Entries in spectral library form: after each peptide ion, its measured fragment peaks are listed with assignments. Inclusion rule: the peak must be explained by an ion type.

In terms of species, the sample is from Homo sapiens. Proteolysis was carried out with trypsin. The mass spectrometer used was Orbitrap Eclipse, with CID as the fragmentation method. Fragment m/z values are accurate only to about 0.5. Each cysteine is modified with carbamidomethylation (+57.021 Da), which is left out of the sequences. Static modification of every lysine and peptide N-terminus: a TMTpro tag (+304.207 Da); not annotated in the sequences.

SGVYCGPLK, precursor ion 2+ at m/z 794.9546
pic 392.33 / 19 b1 | pic 449.33 / 21 b2 | pic 451.37 / 59 y1 | pic 520.47 / 23 a3 | pic 548.45 / 68 b3
pic 661.61 / 47 y3 | pic 683.53 / 12 a4 | pic 711.56 / 68 b4 | pic 718.65 / 100 y4 | pic 786.12 / 24 p-H2O^2
pic 843.58 / 15 a5 | pic 861.69 / 9 y5-NH3 | pic 871.62 / 52 b5 | pic 878.68 / 70 y5 | pic 928.60 / 32 b6
pic 1041.81 / 94 y6 | pic 1138.83 / 71 b8 | pic 1140.83 / 11 y7 | pic 1197.91 / 50 y8
Reliability: confident, 99%